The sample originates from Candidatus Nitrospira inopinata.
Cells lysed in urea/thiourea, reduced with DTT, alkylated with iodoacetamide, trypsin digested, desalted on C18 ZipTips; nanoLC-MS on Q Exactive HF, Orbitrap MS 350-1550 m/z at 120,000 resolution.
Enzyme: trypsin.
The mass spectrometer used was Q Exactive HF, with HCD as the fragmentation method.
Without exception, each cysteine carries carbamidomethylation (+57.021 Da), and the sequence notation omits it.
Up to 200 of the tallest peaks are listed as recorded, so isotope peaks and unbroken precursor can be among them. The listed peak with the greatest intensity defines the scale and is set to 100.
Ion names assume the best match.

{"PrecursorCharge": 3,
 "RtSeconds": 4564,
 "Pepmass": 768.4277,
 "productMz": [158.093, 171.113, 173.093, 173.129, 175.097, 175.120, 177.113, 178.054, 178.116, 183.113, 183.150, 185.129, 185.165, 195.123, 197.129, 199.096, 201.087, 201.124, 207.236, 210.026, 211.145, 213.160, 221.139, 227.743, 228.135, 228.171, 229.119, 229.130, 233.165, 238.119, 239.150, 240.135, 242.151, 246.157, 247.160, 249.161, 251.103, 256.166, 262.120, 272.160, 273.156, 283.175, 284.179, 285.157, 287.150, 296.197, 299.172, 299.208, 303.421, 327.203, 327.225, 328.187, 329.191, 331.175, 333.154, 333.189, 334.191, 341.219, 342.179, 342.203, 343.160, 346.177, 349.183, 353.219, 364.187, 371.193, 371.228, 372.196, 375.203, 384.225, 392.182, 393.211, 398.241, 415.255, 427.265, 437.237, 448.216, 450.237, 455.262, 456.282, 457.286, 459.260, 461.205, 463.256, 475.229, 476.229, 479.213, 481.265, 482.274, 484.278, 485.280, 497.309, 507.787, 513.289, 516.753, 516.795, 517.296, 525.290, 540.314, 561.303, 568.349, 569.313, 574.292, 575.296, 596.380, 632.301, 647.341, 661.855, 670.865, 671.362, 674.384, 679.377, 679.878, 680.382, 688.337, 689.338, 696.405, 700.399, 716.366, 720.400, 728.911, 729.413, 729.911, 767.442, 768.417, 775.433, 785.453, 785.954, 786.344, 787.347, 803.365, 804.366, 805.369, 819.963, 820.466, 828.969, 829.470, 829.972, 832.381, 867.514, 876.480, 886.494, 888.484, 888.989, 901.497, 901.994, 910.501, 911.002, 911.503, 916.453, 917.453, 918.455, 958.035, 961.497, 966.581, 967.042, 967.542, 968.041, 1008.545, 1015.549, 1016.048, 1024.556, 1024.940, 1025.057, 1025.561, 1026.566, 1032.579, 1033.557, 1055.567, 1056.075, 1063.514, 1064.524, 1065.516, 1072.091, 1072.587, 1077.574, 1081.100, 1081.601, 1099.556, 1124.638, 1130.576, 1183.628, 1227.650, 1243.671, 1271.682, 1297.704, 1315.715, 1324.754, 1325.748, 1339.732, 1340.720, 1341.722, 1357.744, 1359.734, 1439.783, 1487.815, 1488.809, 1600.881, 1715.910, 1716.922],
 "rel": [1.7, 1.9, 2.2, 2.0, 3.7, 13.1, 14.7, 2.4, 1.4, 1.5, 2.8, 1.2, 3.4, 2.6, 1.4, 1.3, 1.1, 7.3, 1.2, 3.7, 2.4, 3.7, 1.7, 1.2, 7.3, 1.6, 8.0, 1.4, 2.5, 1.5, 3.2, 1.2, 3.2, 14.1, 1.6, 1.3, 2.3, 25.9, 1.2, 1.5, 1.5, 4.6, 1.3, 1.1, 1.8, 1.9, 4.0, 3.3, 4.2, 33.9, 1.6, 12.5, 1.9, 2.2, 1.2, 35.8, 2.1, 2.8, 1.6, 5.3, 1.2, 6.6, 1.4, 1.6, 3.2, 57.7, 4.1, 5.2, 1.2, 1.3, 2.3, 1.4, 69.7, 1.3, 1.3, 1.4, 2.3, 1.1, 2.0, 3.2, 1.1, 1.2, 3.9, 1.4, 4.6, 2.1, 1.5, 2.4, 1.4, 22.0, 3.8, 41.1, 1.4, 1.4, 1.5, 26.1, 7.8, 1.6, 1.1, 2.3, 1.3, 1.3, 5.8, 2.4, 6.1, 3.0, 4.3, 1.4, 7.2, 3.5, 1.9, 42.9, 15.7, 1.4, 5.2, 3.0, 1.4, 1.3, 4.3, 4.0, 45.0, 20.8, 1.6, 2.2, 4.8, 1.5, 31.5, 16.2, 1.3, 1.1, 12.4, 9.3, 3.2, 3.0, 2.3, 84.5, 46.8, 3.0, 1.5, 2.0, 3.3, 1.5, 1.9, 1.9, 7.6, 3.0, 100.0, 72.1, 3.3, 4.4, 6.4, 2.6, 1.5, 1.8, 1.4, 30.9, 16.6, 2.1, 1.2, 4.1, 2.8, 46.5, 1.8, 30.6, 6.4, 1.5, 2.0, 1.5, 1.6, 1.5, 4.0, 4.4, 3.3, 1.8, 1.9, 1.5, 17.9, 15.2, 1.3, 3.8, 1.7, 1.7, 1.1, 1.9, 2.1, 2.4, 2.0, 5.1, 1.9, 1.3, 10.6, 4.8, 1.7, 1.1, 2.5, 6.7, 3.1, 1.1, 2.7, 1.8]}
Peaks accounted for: 175.120 y1; 246.157 y2; 333.189 y3; 448.216 y4; 561.303 y5; 674.384 y6; 775.433 y7; 876.480 y8; 1032.579 y9; 516.795 y9++; 1357.744 y12; 679.377 y12++; 728.911 y13++; 785.453 y14++; 828.969 y15++; 910.501 y16++; 967.042 y17++; 1024.556 y18++; 1081.100 y19++; 256.166 b2; 371.193 b3; 484.278 b4; 647.341 b5; 1271.682 b11; 158.093 y1-NH3; 229.130 y2-NH3; 1015.549 y9-NH3; 507.787 y9-H2O++; 1130.576 y10-NH3; 1243.671 y11-NH3; 1339.732 y12-H2O; 1340.720 y12-NH3; 670.865 y12-NH3++; 1439.783 y13-NH3; 720.400 y13-NH3++; 819.963 y15-H2O++; 901.497 y16-H2O++; 958.035 y17-H2O++; 1072.091 y19-H2O++; 716.366 b6-H2O; 228.171 a2; 456.282 a4; 173.129 SI-CO internal; 183.113 SI-H2O internal; 183.150 PI-CO internal; 185.165 IV-CO internal; 197.129 VP internal; 201.124 SI internal; 211.145 PI internal; 213.160 IV internal; 229.119 ID internal; 251.103 YS internal; 342.203 IDL internal; 346.177 LYS-H2O internal; 364.187 LYS internal; 392.182 DLY internal; 463.256 YSIV internal; 479.213 DLYS internal; 482.274 PIDR internal; 247.160 y2 isotope; 334.191 y3 isotope; 372.196 b3 isotope; 457.286 a4 isotope; 485.280 b4 isotope; 517.296 y9++ isotope; 671.362 y12-NH3++ isotope; 679.878 y12++ isotope; 680.382 y12++ 2nd isotope; 729.413 y13++ isotope; 729.911 y13++ 2nd isotope; 785.954 y14++ isotope; 820.466 y15-H2O++ isotope; 829.470 y15++ isotope; 829.972 y15++ 2nd isotope; 901.994 y16-H2O++ isotope; 911.002 y16++ isotope; 911.503 y16++ 2nd isotope; 967.542 y17++ isotope; 968.041 y17++ 2nd isotope; 1025.057 y18++ isotope; 1025.561 y18++ 2nd isotope; 1072.587 y19-H2O++ isotope; 1081.601 y19++ isotope; 1341.722 y12-NH3 isotope
Rank 1: (carb)-VIDLYSIVPIDRTTLLDSAR
Chance of being right: 0.90
Modified residues: carbamylation on the N-terminus
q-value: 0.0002
From protein: Transketolase (tktA, A0A0S4KS21)
Protein's organism: Candidatus Nitrospira
Neutral mass: 2302.261 Da